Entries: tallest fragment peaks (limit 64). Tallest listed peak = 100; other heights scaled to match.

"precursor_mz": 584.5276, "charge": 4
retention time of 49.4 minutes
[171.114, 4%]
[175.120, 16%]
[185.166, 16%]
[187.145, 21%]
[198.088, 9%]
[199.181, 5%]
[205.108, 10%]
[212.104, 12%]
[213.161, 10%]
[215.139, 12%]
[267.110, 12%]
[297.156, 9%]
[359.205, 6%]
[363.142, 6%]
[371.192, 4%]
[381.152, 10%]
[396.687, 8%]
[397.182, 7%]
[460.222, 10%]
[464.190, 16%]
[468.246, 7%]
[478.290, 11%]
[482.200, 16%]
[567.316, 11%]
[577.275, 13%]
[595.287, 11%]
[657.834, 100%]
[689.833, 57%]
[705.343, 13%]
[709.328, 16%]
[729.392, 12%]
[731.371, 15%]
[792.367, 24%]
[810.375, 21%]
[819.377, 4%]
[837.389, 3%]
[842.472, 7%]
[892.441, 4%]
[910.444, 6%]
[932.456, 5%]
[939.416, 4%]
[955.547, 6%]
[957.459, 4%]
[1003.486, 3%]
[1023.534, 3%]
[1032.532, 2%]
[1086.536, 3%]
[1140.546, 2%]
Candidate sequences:
- EHNTLNTFPNM(+15.99)ALNEDFRR (confidence 99%)
Calculated mass: 2334.0811 Da
Explained intensity: 70%
Cleavages seen: 9 of 18
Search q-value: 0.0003
From protein: Mature parasite-infected erythrocyte surface antigen (PF3D7_0500800, Q8I492)
Residues: 1318-1336
Stretches of unproven order: E1-H2, P9-D16, F17-R18
Identified fragments: 657.83 is y11-CH4SO 2+ | 689.83 is y11 2+ | 792.37 is b7-H2O | 810.38 is b7 | 187.15 is int. TL-CO | 709.33 is b6 | 482.20 is b4 | 175.12 is y1 | 464.19 is b4-H2O | 577.28 is b5-H2O | 215.14 is int. TL | 267.11 is b2 | 212.10 is int. PN | 595.29 is b5 | 478.29 is y3 | 381.15 is b3 | 460.22 is y11 3+ | 396.69 is b7-H2O 2+ | 397.18 is b7-NH3 2+ | 363.14 is b3-H2O | 932.46 is y7-NH3 | 819.38 is y6-NH3

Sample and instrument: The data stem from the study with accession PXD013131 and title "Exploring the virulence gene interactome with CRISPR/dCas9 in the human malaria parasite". Sample organism: Plasmodium falciparum 3D7. Recorded for this sample: strain: 3D7. Digestion: trypsin. Recorded with HCD fragmentation (instrument: Q Exactive HF-X).